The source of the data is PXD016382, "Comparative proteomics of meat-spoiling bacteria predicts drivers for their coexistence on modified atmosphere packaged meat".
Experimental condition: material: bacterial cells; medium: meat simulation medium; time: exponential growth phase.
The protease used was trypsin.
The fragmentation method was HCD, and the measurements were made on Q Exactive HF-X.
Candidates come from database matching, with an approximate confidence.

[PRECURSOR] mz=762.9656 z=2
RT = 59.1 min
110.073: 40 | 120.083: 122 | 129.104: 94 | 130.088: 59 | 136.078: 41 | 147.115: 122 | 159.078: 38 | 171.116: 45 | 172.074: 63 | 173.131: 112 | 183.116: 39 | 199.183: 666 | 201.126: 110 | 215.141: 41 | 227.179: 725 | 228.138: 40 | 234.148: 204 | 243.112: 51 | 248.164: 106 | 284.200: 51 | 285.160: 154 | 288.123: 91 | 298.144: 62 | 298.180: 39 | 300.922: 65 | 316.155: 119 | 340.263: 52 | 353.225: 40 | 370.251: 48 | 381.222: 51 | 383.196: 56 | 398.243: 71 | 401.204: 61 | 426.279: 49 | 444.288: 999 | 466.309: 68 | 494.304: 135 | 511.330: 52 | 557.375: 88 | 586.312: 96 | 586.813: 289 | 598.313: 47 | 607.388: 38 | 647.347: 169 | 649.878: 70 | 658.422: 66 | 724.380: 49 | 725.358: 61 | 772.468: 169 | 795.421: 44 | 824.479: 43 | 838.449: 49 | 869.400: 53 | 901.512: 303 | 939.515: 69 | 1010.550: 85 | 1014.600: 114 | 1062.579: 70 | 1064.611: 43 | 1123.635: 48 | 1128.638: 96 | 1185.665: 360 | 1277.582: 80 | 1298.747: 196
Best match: LLLGNLENTLPLSK [firm]
Mods: none
Elemental formula: C69H121N17O21
Matched intensity: 70%
Bonds covered: 11 of 13
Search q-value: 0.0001
What each peak is: 147.115 (y1) | 234.148 (y2) | 444.288 (y4) | 557.375 (y5) | 658.422 (y6) | 772.468 (y7) | 901.512 (y8) | 1014.600 (y9) | 1128.638 (y10) | 1185.665 (y11) | 1298.747 (y12) | 649.878 (y12²⁺) | 227.179 (b2) | 340.263 (b3) | 511.330 (b5) | 129.104 (y1-H2O) | 130.088 (y1-NH3) | 426.279 (y4-H2O) | 494.304 (b5-NH3) | 607.388 (b6-NH3) | 1064.611 (b10-NH3) | 199.183 (a2) | 171.116 (LG internal) | 172.074 (GN internal) | 173.131 (LS-CO internal) | 183.116 (LS-H2O internal) | 201.126 (LS internal) | 215.141 (TL internal) | 228.138 (NL internal) | 284.200 (LLG internal) | 285.160 (LGN internal) | 298.180 (PLS internal) | 398.243 (LLGN internal)